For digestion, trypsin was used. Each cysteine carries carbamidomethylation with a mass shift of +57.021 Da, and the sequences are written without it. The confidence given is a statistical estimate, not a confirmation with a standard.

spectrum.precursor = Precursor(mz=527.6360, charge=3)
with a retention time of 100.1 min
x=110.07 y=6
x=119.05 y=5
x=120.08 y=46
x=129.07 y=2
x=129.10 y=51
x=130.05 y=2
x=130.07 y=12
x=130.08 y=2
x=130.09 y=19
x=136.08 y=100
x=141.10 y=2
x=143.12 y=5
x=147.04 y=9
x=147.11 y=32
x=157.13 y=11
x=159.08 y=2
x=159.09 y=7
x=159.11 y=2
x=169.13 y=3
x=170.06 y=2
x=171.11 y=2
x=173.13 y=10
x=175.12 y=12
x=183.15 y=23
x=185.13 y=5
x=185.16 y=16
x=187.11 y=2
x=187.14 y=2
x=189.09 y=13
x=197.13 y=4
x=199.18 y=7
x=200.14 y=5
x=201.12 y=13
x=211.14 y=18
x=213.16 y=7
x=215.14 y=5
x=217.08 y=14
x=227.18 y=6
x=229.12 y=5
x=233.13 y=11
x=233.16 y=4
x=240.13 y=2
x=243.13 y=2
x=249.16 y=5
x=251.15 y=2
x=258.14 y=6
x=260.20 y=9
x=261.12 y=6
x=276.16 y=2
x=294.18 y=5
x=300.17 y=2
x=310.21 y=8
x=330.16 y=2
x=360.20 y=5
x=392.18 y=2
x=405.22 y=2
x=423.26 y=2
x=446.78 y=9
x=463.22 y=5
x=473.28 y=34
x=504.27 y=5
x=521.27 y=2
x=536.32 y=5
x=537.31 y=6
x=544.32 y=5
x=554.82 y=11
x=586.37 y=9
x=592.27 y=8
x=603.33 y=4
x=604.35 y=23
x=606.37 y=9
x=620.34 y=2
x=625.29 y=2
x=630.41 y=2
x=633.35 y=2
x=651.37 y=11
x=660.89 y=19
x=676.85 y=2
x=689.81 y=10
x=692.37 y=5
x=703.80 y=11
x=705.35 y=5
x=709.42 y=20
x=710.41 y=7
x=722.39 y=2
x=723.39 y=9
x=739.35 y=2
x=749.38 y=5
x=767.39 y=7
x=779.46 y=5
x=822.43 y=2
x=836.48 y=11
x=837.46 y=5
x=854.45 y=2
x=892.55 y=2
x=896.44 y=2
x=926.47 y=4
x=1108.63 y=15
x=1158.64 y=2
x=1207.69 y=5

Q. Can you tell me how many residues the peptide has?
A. Its length is 13 residues.

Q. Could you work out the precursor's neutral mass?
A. 1579.886 Da, calculated as (m/z − 1.00728) × 3.

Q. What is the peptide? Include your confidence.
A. YPLVSELKDIYLK (secure, 99%)

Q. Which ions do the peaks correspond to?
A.
147.11 y1
260.20 y2
423.26 y3
651.37 y5
779.46 y6
892.55 y7
446.78 y7++
1108.63 y9
554.82 y9++
1207.69 y10
604.35 y10++
660.89 y11++
709.42 y12++
261.12 b2
473.28 b4
1158.64 b10
129.10 y1-H2O
130.09 y1-NH3
633.35 y5-H2O
233.13 a2
310.21 int. PLV
330.16 int. SEL
392.18 int. DIY
136.08 Imm-Y

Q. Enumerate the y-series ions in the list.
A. y1, y2, y3, y5, y6, y7, y9, y10, y11 and y12.